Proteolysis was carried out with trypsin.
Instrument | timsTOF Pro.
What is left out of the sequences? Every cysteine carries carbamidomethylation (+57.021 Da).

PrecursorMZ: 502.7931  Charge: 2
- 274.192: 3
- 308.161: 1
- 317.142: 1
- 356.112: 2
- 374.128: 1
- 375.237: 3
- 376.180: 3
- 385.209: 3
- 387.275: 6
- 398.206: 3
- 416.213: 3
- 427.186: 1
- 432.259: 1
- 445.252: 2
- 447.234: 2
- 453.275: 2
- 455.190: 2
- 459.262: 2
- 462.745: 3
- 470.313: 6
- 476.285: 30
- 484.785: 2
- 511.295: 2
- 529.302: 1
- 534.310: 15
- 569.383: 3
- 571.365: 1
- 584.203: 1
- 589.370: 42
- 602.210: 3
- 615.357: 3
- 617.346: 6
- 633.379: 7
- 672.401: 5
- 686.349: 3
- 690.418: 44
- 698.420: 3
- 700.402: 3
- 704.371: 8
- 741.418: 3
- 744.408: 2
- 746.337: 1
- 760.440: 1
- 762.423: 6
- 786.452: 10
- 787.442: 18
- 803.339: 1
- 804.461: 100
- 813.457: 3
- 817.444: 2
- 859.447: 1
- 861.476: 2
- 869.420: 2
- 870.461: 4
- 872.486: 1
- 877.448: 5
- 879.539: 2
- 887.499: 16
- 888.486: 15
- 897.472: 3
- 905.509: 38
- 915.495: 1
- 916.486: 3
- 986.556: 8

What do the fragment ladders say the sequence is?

The uncharged mass of the precursor at m/z 502.7931 (2+) is 1003.572 Da.

Reading the y ions from the C-terminus, with water plus a proton (19.018) as the start:
y 375.237: +356.219 = a stretch that the mass alone does not identify
y 476.285: +101.048 = T
y 589.370: +113.085 = L/I
y 690.418: +101.048 = T
y 804.461: +114.043 = N
y 905.509: +101.048 = T
Final y -> MH+: 99.07 = V

b-ion series, N-terminus onward, starting at 1.007 (a proton):
b 416.213: +415.206 = a stretch that the mass alone does not identify
b 529.302: +113.089 = L/I

That gives VTNTLT[356.219 Da]; these steps do not settle the rest. Any L could be I.

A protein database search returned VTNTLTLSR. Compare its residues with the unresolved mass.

LSR weighs 356.217, for the gap of 356.219.
Total: 1003.566 Da calculated, 1003.572 Da from the precursor.

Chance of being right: 99%
Peak annotations: 375.24 y3, 398.21 b4-H2O, 416.21 b4, 459.26 y4-NH3, 476.29 y4, 511.30 b5-H2O, 529.30 b5, 571.37 y5-H2O, 589.37 y5, 672.40 y6-H2O, 690.42 y6, 786.45 y7-H2O, 787.44 y7-NH3, 804.46 y7, 887.50 y8-H2O, 888.49 y8-NH3, 905.51 y8
Probably co-isolated: EDEVM(+15.99)IVR/2 at m/z 503.75, with 387.28 y3, 534.31 y4, 633.38 y5, 762.42 y6, 877.45 y7